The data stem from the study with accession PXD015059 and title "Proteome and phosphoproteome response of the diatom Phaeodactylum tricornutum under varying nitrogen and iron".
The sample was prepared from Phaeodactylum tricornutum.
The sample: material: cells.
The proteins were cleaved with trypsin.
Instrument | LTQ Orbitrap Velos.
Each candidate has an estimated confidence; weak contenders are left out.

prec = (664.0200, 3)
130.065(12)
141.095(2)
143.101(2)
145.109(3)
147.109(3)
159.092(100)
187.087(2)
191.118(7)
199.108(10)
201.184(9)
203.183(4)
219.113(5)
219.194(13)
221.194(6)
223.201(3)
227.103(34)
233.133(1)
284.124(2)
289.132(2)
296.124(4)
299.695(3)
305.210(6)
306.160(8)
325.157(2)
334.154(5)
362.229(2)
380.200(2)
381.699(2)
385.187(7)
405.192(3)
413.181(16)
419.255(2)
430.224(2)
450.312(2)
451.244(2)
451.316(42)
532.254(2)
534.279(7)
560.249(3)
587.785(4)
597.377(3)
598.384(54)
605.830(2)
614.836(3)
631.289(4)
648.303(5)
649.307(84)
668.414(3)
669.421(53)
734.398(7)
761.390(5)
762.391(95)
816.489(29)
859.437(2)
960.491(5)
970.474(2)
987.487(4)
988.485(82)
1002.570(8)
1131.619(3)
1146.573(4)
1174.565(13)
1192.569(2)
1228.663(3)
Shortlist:
1. [+304.2054]-GGDDIPEWFAFK[+304.2054] 99%
PTMs: an iTRAQ 8-plex tag on the N-terminus and an iTRAQ 8-plex tag on K12
Calculated mass: 1989.0457 Da
Matched intensity: 86%
Backbone bonds with an ion: 11 of 11
From protein: sulfate adenylyltransferase (PHATRDRAFT_42282, B7GA44)
Protein positions: 362-373
Organism: Phaeodactylum tricornutum
Order taken from the database: none
Assignments: 159.092 -> imm(W), 191.118 -> internal-FA-CO, 199.108 -> internal-PE-CO, 219.113 -> internal-FA, 227.103 -> internal-PE, 299.695 -> y2++, 305.210 -> intact tag, 306.160 -> internal-WF-CO, 334.154 -> internal-WF, 362.229 -> b1, 405.192 -> internal-WFA, 413.181 -> internal-PEW, 419.255 -> b2, 451.316 -> y1, 534.279 -> b3, 560.249 -> internal-PEWF, 598.384 -> y2, 605.830 -> y7-H2O++, 614.836 -> y7++, 631.289 -> internal-PEWFA, 649.307 -> b4, 669.421 -> y3, 734.398 -> a5, 762.391 -> b5, 816.489 -> y4, 859.437 -> b6, 960.491 -> a7, 970.474 -> b7-H2O, 988.485 -> b7, 1002.570 -> y5, 1131.619 -> y6, 1146.573 -> a8, 1174.565 -> b8, 1228.663 -> y7